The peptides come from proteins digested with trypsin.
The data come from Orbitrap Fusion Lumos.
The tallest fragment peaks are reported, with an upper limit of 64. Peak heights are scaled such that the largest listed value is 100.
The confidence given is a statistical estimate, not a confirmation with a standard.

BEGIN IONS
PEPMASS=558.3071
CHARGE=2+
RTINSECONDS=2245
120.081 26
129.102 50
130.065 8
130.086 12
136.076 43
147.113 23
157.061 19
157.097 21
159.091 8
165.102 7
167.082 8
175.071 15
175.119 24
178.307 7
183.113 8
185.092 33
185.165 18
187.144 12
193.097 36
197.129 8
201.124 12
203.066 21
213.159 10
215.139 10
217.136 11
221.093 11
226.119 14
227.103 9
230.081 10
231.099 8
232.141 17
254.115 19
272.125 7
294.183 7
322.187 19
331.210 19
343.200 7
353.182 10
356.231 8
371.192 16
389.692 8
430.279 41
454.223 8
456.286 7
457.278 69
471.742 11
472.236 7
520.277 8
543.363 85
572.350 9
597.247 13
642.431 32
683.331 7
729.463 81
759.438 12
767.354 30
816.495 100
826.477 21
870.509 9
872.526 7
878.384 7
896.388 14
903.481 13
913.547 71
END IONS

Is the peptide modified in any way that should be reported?
No modifications to list.

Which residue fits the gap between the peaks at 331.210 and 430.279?
A gap of 99.069 fits valine (V), residue mass 99.068.

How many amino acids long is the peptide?
A total of 11 residues.

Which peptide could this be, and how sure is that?
SDPSSVLVVGR (99%)

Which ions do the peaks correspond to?
* 129.102 = internal VG-CO
* 157.097 = internal VG
* 167.082 = internal PS-H2O
* 175.071 = a2
* 175.119 = y1
* 185.092 = internal PS
* 185.165 = internal VL-CO
* 203.066 = b2
* 213.159 = internal VL
* 232.141 = y2
* 272.125 = a3
* 331.210 = y3
* 356.231 = y7-H2O^2
* 371.192 = internal PSSV
* 430.279 = y4
* 457.278 = y9^2
* 543.363 = y5
* 642.431 = y6
* 729.463 = y7
* 816.495 = y8
* 913.547 = y9

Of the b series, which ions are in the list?
b2.

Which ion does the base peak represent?
That peak, m/z 816.495, is y8: the last 8 residues (SSVLVVGR), charge 1+.

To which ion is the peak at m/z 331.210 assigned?
For m/z 331.210, the assignment is y3: the last 3 residues (VGR), charge 1+.

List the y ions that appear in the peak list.
y1, y2, y3, y4, y5, y6, y7, y8 and y9.